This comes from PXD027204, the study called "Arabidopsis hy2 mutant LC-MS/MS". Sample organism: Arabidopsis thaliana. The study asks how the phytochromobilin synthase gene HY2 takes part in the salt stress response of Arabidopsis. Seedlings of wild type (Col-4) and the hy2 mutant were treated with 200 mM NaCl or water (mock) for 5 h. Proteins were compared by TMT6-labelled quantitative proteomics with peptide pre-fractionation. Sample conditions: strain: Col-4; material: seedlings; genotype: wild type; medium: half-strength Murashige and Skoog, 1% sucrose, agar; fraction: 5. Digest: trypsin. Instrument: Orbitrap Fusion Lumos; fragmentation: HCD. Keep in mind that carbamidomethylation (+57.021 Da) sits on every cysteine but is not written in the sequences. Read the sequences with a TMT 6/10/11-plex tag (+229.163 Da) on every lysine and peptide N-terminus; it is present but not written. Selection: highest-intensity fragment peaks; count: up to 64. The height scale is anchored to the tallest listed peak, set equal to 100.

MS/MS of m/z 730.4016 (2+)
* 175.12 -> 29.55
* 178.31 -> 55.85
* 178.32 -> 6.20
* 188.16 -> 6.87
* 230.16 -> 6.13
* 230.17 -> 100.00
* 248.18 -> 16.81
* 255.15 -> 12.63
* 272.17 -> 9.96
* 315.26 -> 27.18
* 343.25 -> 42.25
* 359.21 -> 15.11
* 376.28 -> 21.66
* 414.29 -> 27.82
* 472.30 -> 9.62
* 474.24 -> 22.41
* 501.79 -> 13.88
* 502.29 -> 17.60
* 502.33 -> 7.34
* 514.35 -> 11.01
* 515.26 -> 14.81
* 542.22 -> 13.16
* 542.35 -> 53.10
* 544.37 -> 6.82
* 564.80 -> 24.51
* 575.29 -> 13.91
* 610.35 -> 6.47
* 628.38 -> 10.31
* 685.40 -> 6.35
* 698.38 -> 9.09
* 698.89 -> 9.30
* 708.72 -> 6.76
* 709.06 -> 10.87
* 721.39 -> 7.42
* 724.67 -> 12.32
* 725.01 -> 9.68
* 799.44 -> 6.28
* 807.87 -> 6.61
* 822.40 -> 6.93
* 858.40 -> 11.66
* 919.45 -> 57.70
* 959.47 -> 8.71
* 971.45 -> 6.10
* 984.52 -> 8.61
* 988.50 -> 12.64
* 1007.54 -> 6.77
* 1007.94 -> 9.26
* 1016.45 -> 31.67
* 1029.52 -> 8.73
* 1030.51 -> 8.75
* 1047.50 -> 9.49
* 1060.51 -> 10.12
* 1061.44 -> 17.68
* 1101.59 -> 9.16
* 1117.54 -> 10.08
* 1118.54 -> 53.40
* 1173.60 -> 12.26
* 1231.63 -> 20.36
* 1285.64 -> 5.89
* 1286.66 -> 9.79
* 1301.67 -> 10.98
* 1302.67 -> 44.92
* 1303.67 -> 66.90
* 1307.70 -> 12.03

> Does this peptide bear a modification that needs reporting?
No, nothing to report.

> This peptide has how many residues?
It contains 12 residues.

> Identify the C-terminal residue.
Arginine [R].

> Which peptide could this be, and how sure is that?
* LEGVSLSGESPR, probability 99%

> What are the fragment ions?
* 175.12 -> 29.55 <y1>
* 178.31 -> 55.85 <n/a>
* 178.32 -> 6.20 <n/a>
* 188.16 -> 6.87 <n/a>
* 230.16 -> 6.13 <n/a>
* 230.17 -> 100.00 <intact tag>
* 248.18 -> 16.81 <n/a>
* 255.15 -> 12.63 <y2-NH3>
* 272.17 -> 9.96 <y2>
* 315.26 -> 27.18 <a1>
* 343.25 -> 42.25 <b1>
* 359.21 -> 15.11 <y3>
* 376.28 -> 21.66 <n/a>
* 414.29 -> 27.82 <n/a>
* 472.30 -> 9.62 <b2>
* 474.24 -> 22.41 <n/a>
* 501.79 -> 13.88 <n/a>
* 502.29 -> 17.60 <n/a>
* 502.33 -> 7.34 <n/a>
* 514.35 -> 11.01 <n/a>
* 515.26 -> 14.81 <n/a>
* 542.22 -> 13.16 <n/a>
* 542.35 -> 53.10 <n/a>
* 544.37 -> 6.82 <n/a>
* 564.80 -> 24.51 <n/a>
* 575.29 -> 13.91 <n/a>
* 610.35 -> 6.47 <n/a>
* 628.38 -> 10.31 <b4>
* 685.40 -> 6.35 <n/a>
* 698.38 -> 9.09 <n/a>
* 698.89 -> 9.30 <n/a>
* 708.72 -> 6.76 <n/a>
* 709.06 -> 10.87 <n/a>
* 721.39 -> 7.42 <parent-H2O²⁺>
* 724.67 -> 12.32 <n/a>
* 725.01 -> 9.68 <n/a>
* 799.44 -> 6.28 <n/a>
* 807.87 -> 6.61 <n/a>
* 822.40 -> 6.93 <n/a>
* 858.40 -> 11.66 <n/a>
* 919.45 -> 57.70 <n/a>
* 959.47 -> 8.71 <n/a>
* 971.45 -> 6.10 <n/a>
* 984.52 -> 8.61 <n/a>
* 988.50 -> 12.64 <y10>
* 1007.54 -> 6.77 <n/a>
* 1007.94 -> 9.26 <n/a>
* 1016.45 -> 31.67 <n/a>
* 1029.52 -> 8.73 <n/a>
* 1030.51 -> 8.75 <n/a>
* 1047.50 -> 9.49 <n/a>
* 1060.51 -> 10.12 <n/a>
* 1061.44 -> 17.68 <n/a>
* 1101.59 -> 9.16 <b9>
* 1117.54 -> 10.08 <y11>
* 1118.54 -> 53.40 <n/a>
* 1173.60 -> 12.26 <n/a>
* 1231.63 -> 20.36 <n/a>
* 1285.64 -> 5.89 <n/a>
* 1286.66 -> 9.79 <n/a>
* 1301.67 -> 10.98 <n/a>
* 1302.67 -> 44.92 <n/a>
* 1303.67 -> 66.90 <n/a>
* 1307.70 -> 12.03 <n/a>
Further peaks fit a co-eluting peptide: LAQPCCTLIR (2+, m/z 730.90): 414.29 is b2; 502.33 is y4; 542.35 is b3; 799.44 is b5; 822.40 is y6; 919.45 is y7; 959.47 is b6; 1047.50 is y8; 1060.51 is b7; 1118.54 is y9; 1173.60 is b8